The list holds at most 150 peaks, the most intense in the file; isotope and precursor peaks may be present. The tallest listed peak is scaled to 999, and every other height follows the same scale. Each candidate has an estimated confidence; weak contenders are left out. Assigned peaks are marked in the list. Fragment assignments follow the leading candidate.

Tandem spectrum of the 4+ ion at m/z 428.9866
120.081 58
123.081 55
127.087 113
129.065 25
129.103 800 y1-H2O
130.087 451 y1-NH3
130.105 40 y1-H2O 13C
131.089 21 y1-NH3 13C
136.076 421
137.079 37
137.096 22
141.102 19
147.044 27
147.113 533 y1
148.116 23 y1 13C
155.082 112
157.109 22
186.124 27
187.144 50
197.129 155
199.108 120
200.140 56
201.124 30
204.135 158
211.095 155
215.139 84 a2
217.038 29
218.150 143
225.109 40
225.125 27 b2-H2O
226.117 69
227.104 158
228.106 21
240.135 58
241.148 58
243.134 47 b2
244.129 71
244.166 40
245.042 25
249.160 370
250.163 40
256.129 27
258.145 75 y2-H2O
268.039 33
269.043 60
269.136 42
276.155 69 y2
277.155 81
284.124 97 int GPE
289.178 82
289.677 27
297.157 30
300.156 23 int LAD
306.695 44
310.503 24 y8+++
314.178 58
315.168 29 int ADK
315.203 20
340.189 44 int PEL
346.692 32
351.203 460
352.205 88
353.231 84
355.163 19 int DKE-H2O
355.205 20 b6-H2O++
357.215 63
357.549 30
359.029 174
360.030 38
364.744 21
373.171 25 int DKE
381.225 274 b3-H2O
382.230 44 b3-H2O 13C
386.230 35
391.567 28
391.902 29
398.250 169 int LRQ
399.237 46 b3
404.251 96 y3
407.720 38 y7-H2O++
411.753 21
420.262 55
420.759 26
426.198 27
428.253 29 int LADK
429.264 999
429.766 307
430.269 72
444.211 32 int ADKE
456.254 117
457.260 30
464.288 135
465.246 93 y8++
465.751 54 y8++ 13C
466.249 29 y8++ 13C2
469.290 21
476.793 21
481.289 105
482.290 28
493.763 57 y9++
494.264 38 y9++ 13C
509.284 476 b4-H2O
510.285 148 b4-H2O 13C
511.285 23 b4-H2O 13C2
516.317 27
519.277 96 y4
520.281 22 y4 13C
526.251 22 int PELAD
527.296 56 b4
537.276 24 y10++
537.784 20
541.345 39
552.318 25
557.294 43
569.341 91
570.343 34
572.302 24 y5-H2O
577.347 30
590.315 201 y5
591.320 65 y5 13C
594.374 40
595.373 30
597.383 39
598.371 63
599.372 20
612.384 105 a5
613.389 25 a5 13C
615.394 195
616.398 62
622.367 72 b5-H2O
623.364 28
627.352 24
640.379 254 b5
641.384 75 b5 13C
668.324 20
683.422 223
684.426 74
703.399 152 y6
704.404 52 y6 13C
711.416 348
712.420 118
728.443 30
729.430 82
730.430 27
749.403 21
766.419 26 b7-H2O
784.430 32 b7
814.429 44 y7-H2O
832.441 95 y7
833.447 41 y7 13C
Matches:
* ELRQLSGPELADKEK - 99%
PTMs: none
Elemental formula: C73H125N21O26
Monoisotopic mass: 1711.9105 Da
Precursor error: +4.0 ppm
Share of listed intensity explained: 41%
Bond coverage: 13 of 14
Protein match: Large ribosomal subunit protein uL29 (rpmC, A0A0K2GAK8)
Residues: 7-21
Species: Nitrospira moscoviensis
Observed mass: 1711.917 Da

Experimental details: The sample comes from Nitrospira moscoviensis. The protein sample was treated with trypsin for digestion. Measurements were performed with Q Exactive as the instrument.